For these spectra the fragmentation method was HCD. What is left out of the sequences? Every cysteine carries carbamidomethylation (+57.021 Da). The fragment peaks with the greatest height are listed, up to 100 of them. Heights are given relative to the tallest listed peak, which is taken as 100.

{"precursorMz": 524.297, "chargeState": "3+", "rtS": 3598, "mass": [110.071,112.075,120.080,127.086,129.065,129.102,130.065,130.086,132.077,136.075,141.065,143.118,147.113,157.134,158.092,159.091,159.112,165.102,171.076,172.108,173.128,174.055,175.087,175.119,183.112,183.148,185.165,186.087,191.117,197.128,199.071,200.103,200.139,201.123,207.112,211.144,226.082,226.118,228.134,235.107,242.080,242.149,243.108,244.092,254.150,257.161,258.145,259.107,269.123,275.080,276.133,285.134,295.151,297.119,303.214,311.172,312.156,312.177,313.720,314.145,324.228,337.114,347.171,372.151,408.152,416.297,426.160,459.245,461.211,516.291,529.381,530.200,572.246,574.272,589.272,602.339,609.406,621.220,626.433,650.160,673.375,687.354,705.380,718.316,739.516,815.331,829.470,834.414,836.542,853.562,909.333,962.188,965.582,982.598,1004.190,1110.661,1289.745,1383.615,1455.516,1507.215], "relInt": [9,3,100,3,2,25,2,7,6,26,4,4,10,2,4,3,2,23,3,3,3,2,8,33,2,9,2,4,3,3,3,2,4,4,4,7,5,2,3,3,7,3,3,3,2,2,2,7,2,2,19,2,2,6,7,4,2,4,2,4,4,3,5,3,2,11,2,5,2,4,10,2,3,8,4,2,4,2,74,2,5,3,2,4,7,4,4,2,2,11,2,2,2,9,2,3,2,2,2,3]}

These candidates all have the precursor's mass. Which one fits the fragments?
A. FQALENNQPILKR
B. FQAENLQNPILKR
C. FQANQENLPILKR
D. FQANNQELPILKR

Answer: C (FQANQENLPILKR).

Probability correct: 99%
Peak identities: imm(F) (120.080); y1-17 (158.092); int QA-28 (172.108); y1 (175.119); int LP-28 (183.148); int AN (186.087); int QA (200.103); y3-17^2+ (200.139); int LP (211.144); int EN-18 (226.082); int NL (228.134); int NQ (243.108); int EN (244.092); b2-17 (259.107); b2 (276.133); y2 (303.214); y5^2+ (313.720); int QAN (314.145); int LPI (324.228); b3 (347.171); int NQE (372.151); y3 (416.297); b4 (461.211); y4 (529.381); b5-17 (572.246); b5 (589.272); y5-17 (609.406); y5 (626.433); b6 (718.316); y6 (739.516); b7-17 (815.331); y7 (853.562); y8-17 (965.582); y8 (982.598); y9 (1110.661)